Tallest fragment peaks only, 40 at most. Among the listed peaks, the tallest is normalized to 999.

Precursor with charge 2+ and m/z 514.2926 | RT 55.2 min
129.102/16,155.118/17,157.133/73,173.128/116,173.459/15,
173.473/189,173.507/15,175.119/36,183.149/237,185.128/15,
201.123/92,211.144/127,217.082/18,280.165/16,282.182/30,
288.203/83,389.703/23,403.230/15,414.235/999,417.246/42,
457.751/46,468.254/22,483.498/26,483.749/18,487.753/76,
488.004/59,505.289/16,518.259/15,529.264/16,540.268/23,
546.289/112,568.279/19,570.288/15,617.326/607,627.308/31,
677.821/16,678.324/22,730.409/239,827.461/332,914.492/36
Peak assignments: y1 = 175.12 | y2 = 288.20 | y3 = 417.25 | y4 = 546.29 | y5 = 617.33 | y6 = 730.41 | y7 = 827.46 | y7 2+ = 414.24 | y8 = 914.49 | y8 2+ = 457.75 | b2 = 201.12 | y4-NH3 = 529.26 | b3-H2O = 280.17 | a2 = 173.13 | precursor-H2O 2+ = 505.29 | int. LA-CO = 157.13 | int. PL-CO = 183.15 | int. LA = 185.13 | int. PL = 211.14 | int. PLA = 282.18 | int. PLAEE = 540.27
Peptide: LSPLAEELR
Confidence: very strong, 99%
Modifications: none
Calculated monoisotopic mass: 1026.5710 Da
Mass error: -0.3 ppm
Bond coverage: 8 of 8
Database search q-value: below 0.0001
Observed mass: 1026.571 Da
Order taken from the database: none

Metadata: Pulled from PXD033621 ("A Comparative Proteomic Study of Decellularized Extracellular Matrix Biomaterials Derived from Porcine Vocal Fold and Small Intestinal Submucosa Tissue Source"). The sample comes from Sus scrofa. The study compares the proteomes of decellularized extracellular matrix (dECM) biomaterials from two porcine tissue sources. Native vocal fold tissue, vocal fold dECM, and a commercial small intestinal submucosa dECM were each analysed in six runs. Recorded for this sample: material: vocal fold; treatment: native (not decellularized). Cleaved with trypsin. The instrument was Orbitrap Fusion.